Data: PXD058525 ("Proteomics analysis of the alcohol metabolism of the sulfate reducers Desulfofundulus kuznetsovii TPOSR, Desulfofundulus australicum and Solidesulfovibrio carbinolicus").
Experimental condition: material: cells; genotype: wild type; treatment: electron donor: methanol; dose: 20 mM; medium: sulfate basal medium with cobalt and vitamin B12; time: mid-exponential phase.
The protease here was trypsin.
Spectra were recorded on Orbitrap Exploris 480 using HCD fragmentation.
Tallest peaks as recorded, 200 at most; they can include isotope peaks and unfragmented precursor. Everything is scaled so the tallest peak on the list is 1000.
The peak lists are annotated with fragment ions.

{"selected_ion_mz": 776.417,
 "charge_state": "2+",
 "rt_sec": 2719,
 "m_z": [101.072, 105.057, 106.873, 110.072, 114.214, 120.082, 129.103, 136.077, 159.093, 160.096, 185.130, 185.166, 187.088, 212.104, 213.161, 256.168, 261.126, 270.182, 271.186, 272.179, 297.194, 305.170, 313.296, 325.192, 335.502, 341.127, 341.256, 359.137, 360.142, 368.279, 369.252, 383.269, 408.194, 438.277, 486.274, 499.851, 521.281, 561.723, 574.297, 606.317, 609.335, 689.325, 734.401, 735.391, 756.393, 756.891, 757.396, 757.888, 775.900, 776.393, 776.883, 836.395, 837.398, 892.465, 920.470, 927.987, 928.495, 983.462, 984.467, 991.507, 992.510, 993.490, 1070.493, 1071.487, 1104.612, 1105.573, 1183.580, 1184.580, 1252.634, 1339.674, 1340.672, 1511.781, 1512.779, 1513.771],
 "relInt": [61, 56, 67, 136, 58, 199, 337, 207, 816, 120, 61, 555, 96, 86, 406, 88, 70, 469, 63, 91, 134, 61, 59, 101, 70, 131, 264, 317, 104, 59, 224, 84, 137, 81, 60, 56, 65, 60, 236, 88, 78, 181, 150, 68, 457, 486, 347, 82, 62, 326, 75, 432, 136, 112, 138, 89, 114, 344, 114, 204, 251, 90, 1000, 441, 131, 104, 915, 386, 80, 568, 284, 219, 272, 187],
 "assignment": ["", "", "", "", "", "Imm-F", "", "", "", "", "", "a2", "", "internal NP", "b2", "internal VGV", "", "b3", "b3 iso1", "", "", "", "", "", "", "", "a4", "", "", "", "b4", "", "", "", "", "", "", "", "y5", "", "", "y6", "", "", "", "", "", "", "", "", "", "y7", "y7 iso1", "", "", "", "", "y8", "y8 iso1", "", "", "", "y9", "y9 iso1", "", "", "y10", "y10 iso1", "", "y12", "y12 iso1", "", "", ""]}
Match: LVGVLSFFDSNPTR [99%]
Mods: none; Matched intensity: 48%; Backbone bonds with an ion: 8 of 13; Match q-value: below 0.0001; Source protein: histidine kinase (C3Y92_19160, A0A4P6HR74); Protein positions: 210-223; Neutral mass: 1550.819 Da
Apparently also in the isolation window: GDWIAGTIPYFIAADKGGMVSR, charge 3, m/z 775.73; its peaks: 359.14: b3, 734.40: y7, 920.47: y9, 991.51: y10, 1511.78: y14